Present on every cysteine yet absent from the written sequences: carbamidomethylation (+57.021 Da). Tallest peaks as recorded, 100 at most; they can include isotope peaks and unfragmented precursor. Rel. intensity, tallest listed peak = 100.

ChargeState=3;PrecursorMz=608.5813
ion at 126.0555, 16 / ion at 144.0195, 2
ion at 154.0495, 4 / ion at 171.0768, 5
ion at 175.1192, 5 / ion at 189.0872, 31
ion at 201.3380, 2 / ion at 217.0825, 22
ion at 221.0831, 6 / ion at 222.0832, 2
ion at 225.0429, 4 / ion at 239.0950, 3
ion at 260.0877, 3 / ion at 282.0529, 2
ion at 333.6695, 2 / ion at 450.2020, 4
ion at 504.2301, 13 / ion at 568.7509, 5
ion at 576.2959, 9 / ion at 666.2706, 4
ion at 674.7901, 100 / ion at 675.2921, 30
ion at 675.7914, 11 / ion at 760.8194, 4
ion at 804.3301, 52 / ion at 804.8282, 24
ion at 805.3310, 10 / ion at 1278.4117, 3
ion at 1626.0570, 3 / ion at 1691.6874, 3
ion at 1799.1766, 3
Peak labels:
m/z 175.1192: y1 +R
m/z 576.2959: y4 +QCL
m/z 504.2301: y7++ +CRD
m/z 568.7509: y8++ +E
m/z 674.7901: y10++ +PD
m/z 760.8194: y12++ +GD
m/z 804.3301: y13++ +S
m/z 217.0825: b2 +SE
m/z 189.0872: a2
m/z 260.0877: internal SGD
m/z 675.2921: y10++ 13C
m/z 675.7914: y10++ 13C2
m/z 804.8282: y13++ 13C
m/z 805.3310: y13++ 13C2
Potential peptides:
  SESGDPDECRDQCLR - 99%
PTMs: only the fixed ones | Monoisotopic mass: 1822.7210 Da | Intensity explained: 82% | Cleavages seen: 7 of 14 | Source protein: L-Lysine--8-amino-7-oxononanoate transaminase (bioK, P53555) | Location: 184-198 | Order taken from the database: S1-E2, G4-D5, P6-D7, C9-D11, Q12-L14

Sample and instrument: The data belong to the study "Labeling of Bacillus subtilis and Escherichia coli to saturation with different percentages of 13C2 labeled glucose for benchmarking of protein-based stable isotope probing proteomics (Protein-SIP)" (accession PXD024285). Species listed for the study: Escherichia coli and Bacillus subtilis subsp. subtilis 6051-HGW. Sample details: strain: ATCC 6051; material: cells; medium: Bacillus minimal medium with glucose; treatment: glucose-2-13C labeling; dose: 0% 13C2 glucose (natural abundance). The proteins underwent trypsin digestion. Acquisition: HCD on Q Exactive Plus.